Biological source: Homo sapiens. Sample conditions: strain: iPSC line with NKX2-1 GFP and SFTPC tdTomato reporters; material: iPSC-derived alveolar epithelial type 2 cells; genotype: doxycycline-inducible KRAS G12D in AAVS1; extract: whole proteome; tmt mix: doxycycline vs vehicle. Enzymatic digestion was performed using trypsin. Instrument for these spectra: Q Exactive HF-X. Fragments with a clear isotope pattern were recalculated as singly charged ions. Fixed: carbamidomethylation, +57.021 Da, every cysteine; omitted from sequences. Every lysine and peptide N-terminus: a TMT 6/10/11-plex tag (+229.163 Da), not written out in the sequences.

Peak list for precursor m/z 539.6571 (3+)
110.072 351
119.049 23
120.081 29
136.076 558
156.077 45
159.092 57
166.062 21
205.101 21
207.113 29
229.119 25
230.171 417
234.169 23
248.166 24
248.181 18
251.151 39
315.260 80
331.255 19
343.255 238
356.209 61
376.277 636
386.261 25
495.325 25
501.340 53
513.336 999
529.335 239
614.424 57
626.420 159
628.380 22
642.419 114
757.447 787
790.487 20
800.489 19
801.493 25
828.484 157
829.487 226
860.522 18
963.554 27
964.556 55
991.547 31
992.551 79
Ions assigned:
376.277 y1
513.336 y2
626.420 y3
860.522 y5
343.255 b1
529.335 b2
642.419 b3
757.447 b4
828.484 b5
991.547 b6
495.325 y2-H2O
315.260 a1
501.340 a2
614.424 a3
800.489 a5
963.554 a6
229.119 internal-LD
251.151 internal-LH
110.072 imm. H
136.076 imm. Y
159.092 imm. W
230.171 whole tag
Putative peptide: LWLDAYLHK (secure, 99%)
PTMs: only the fixed ones; Chemical formula: C73[13C]8H123N15[15N]2O17; Calculated monoisotopic mass: 1615.9492 Da; Precursor mass error: +0.2 ppm; Explained intensity: 87%; Backbone bonds with an ion: 8 of 8; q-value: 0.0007; Organism: Homo sapiens; Precursor neutral mass: 1615.949 Da; Residues the ladder does not order: none